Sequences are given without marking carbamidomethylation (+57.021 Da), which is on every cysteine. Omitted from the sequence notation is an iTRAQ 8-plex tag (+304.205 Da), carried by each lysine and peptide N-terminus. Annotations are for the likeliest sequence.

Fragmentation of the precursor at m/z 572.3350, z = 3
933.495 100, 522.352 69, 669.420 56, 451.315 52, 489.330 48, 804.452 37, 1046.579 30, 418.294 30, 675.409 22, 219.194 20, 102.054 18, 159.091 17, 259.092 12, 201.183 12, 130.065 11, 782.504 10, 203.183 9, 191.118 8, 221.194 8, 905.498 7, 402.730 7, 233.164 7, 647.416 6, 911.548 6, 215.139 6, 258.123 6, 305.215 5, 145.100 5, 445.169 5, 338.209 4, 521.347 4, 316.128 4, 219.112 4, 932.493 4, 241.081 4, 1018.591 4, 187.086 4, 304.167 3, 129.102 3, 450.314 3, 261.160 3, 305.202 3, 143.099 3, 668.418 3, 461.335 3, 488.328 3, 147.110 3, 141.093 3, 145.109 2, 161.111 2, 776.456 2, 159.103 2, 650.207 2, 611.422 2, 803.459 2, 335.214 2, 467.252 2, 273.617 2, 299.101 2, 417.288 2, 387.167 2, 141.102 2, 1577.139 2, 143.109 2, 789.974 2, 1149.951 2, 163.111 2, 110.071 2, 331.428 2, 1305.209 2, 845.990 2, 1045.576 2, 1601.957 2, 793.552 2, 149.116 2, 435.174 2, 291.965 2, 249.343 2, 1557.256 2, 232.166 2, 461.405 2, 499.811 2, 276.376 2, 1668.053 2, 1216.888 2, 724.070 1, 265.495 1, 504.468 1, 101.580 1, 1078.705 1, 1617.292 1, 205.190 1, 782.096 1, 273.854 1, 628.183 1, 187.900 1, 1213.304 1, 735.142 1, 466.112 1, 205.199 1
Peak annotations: 451.315 is y1 +K, 522.352 is y2 +A, 669.420 is y3 +F, 335.214 is y3++, 782.504 is y4 +L, 911.548 is y5 +E, 418.294 is b1 +I, 489.330 is b2 +A, 675.409 is b3 +W, 804.452 is b4 +E, 933.495 is b5 +E, 1046.579 is b6 +L, 461.335 is a2, 647.416 is a3, 776.456 is a4, 905.498 is a5, 1018.591 is a6, 191.118 is int. FA-CO, 219.112 is int. FA, 233.164 is int. LF-CO, 241.081 is int. EE-H2O, 258.123 is int. AW, 259.092 is int. EE, 261.160 is int. LF, 316.128 is int. WE, 387.167 is int. AWE, 445.169 is int. WEE, 102.054 is E immonium, 159.091 is W immonium, 305.215 is cleaved tag
Top candidate: IAWEELFAK 0.99
Modified residues: only the fixed ones
Elemental formula: C68[13C]14H127N17[15N]2O20
Calculated monoisotopic mass: 1713.9915 Da
Error: -4.9 ppm
Bonds covered: 8 of 8
Precursor neutral mass: 1713.983 Da
Residues whose order the peaks leave open: none

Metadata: The origin of the sample is Phaeodactylum tricornutum. Recorded for this sample: material: cells; fraction: fraction 3. What were the spectra measured on? LTQ Orbitrap Velos.